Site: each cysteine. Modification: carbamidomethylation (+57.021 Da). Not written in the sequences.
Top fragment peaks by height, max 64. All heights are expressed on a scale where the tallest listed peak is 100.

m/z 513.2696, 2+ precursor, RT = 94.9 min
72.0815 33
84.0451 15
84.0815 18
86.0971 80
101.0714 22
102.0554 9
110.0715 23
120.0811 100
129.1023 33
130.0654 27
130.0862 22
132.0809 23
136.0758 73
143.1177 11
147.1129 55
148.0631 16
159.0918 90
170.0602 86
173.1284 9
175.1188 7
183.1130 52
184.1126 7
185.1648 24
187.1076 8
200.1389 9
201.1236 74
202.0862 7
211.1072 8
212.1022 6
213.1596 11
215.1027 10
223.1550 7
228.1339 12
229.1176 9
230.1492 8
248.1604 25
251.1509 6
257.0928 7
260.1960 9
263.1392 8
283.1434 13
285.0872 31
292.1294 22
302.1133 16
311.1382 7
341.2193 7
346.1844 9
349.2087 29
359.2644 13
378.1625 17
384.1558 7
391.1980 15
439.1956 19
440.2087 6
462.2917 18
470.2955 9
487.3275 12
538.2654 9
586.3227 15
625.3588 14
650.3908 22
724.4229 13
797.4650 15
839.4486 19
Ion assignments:
72.0815 Imm-V
84.0815 Imm-K-NH3
86.0971 Imm-L/I
129.1023 y1-H2O
130.0862 y1-NH3
136.0758 Imm-Y
147.1129 y1
159.0918 Imm-W
230.1492 y2-H2O
248.1604 y2
302.1133 b2
349.2087 y3
378.1625 internal-DVY
462.2917 y4
625.3588 y5
724.4229 y6
839.4486 y7
Assignment: WDVYLTTK, near certain
Modifications: none
Calculated monoisotopic mass: 1024.5229 Da
Precursor error: +1.7 ppm
Bond coverage: 7 of 7
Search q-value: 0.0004
Stretches of unproven order: none

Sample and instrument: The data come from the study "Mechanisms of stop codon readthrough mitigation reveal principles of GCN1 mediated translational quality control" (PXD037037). Species in the dataset: Caenorhabditis elegans and Homo sapiens. Digestion was done with trypsin. The measurements used Q Exactive HF as the mass spectrometer and HCD for fragmentation.